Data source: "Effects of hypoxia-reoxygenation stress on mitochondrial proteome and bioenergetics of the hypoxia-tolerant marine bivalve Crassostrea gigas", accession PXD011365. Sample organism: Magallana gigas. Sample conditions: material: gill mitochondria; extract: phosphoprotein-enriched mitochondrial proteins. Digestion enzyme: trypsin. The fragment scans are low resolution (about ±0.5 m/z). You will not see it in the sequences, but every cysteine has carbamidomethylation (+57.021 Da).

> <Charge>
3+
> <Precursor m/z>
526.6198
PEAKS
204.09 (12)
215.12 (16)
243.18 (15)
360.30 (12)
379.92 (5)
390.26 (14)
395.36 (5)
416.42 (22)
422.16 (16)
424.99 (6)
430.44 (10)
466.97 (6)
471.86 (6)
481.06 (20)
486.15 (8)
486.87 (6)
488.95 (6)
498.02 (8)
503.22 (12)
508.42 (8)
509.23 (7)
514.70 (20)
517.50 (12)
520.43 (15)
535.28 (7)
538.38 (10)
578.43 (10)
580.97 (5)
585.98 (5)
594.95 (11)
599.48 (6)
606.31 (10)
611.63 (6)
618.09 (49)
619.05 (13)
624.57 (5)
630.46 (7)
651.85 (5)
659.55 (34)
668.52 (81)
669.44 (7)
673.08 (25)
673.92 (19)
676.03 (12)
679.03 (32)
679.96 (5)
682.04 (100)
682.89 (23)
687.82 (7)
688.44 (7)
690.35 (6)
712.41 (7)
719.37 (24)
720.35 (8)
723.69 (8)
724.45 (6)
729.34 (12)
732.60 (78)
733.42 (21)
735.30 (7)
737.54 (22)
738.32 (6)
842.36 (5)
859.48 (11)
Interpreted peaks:
204.09	y2
390.26	y4
503.22	y5
618.09	y6
719.37	y7
360.30	y7++
668.52	y12++
732.60	y13++
243.18	b2
599.48	b5
712.41	b6
859.48	b7
430.44	b7++
481.06	b8++
538.38	b9++
594.95	b10++
630.46	b11++
687.82	b12++
486.15	y5-NH3
659.55	y12-H2O++
679.03	b12-H2O++
215.12	a2
619.05	y6 isotope
720.35	y7 isotope
Putative peptide: LEIKDLFTDLADGK
Reliability: 0.99
PTMs: none; Calculated monoisotopic mass: 1576.8348 Da; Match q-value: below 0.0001